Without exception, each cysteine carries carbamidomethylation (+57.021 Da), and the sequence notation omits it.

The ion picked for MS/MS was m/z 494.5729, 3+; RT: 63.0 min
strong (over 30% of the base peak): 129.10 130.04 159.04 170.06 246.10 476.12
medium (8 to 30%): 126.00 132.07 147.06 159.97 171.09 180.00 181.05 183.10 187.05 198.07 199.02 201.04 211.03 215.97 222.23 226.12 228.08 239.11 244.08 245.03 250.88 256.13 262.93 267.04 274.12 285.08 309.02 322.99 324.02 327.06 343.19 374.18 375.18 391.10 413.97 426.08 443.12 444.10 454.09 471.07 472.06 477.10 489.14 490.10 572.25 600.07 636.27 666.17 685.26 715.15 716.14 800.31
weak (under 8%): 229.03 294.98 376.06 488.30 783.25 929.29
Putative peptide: QSSWEDLM[+15.9949]DKVK, probability 99%
Modified residues: oxidation on M8
Intensity explained: 28%
Cleavages seen: 5 of 11
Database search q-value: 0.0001
Protein match: Uncharacterized protein ORF107 (ORF107, F1D1C9)
Labelled peaks: 129.10 = y1-H2O | 147.06 = y1 | 159.04 = imm W | 215.97 = b2 | 228.08 = y2-H2O | 246.10 = y2 | 285.08 = b3-H2O | 374.18 = y3 | 489.14 = b4 or y4 | 636.27 = y5

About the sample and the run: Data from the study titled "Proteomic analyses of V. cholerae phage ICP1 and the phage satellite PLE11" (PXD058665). Species listed for the study: Vibrio cholerae O1 biovar El Tor str. N16961 and Vibrio phage ICP1_2006_E. Sample details: strain: ICP1_2006_Dha_E deltaCRISPR deltacas2-3; material: purified ICP1 virions; genotype: PLE-negative host; treatment: infection with ICP1_2006_Dha_E deltaCRISPR deltacas2-3 at MOI 2.5. Proteolysis: trypsin. Fragmentation was carried out by HCD, with Orbitrap Fusion Lumos as the instrument. Fragments were measured at unit resolution, so match them within 0.5 m/z.